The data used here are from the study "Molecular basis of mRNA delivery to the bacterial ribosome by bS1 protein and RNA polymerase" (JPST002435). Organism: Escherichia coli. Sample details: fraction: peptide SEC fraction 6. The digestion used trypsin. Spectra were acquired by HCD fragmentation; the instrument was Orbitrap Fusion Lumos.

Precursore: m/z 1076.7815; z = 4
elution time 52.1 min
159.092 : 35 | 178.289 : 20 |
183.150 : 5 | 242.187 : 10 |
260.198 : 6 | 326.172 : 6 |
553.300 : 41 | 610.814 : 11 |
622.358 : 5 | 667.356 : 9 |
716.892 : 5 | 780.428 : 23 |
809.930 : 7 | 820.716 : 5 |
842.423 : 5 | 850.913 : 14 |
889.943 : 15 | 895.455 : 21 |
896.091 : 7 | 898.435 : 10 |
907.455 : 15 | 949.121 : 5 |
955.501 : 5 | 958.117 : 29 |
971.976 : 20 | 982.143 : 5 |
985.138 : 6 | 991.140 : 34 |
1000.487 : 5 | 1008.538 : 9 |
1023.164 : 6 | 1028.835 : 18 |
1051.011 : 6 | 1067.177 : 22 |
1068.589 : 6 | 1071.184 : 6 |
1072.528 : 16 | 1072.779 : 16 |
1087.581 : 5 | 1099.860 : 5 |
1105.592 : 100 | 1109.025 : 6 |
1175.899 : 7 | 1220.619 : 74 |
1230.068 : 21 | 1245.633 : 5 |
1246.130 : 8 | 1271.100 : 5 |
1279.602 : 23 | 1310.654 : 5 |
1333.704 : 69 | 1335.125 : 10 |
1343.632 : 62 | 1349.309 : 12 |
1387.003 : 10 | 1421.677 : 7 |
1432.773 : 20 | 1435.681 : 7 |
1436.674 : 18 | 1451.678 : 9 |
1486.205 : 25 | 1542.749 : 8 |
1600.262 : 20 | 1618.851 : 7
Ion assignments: 260.198 (y2), 622.358 (y5), 780.428 (y7), 895.455 (y8), 1008.538 (y9), 1105.592 (y10), 553.300 (y10++), 1220.619 (y11), 610.814 (y11++), 1333.704 (y12), 667.356 (y12++), 1432.773 (y13), 716.892 (y13++), 1618.851 (y14), 809.930 (y14++), 842.423 (b7), 955.501 (b8), 1068.589 (b9), 850.913 (b15++), 907.455 (b16++), 971.976 (b17++), 1000.487 (b18++), 1051.011 (b19++), 1230.068 (b22++), 1279.602 (b23++), 1343.632 (b24++), 896.091 (b24+++), 1436.674 (b25++), 958.117 (b25+++), 1486.205 (b26++), 991.140 (b26+++), 1542.749 (b27++), 1028.835 (b27+++), 1600.262 (b28++), 1067.177 (b28+++), 242.187 (y2-H2O), 1087.581 (y10-H2O), 1271.100 (b23-NH3++), 1335.125 (b24-NH3++), 1072.528 (precursor-NH3++++), 326.172 (int. IDP), 159.092 (immonium W), 1072.779 (precursor-NH3++++ 13C)
Peptide: KSYPQHTIITEESGELEGTDQDVQWVIDPLDGTTNFIK [99%]
Modified residues: none
Chemical formula: C190H291N47O67
Calculated monoisotopic mass: 4303.0808 Da
Precursor error: +3.7 ppm
Organism: Escherichia coli
Measured neutral mass: 4303.097 Da
Residues whose order the peaks leave open: K1-T7, T10-E15, D20-D22, G32-T33, T34-F36, I37-K38